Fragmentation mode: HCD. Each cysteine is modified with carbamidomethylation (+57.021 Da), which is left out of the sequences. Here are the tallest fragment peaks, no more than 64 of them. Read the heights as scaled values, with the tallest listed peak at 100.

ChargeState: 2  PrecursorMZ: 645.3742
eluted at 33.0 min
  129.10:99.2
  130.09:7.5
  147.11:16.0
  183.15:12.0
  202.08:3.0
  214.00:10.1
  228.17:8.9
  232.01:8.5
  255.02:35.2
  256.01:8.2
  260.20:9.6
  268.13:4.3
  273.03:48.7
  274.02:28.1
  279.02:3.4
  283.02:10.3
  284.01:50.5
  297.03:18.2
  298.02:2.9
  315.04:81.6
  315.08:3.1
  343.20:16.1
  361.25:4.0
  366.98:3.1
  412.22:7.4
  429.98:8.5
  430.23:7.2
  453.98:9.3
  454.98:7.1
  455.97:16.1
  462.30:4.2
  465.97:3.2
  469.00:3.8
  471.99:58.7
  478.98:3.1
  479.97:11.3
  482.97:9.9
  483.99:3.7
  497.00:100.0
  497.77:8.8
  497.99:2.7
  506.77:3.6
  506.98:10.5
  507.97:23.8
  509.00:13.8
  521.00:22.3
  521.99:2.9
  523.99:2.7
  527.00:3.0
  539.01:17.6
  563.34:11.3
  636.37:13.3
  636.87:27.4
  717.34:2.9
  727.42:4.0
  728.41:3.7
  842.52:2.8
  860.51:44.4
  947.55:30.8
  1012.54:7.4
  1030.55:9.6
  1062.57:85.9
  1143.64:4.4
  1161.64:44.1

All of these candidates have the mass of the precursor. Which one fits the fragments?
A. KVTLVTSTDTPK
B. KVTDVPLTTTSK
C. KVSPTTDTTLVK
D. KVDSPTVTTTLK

D.

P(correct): 99%
Ion assignments: [(129.10, "y1-H2O"), (1062.57, "y10"), (860.51, "y8"), (1161.64, "y11"), (947.55, "y9"), (636.87, "p-NH3++"), (343.20, "b3"), (147.11, "y1"), (636.37, "p-H2O++"), (563.34, "y5"), (260.20, "y2"), (1030.55, "b10"), (228.17, "b2"), (130.09, "y1-NH3"), (1012.54, "b10-H2O"), (412.22, "b4-H2O"), (430.23, "b4"), (1143.64, "b11"), (462.30, "y4"), (727.42, "b7"), (361.25, "y3"), (506.77, "b10-H2O++"), (842.52, "y8-H2O")]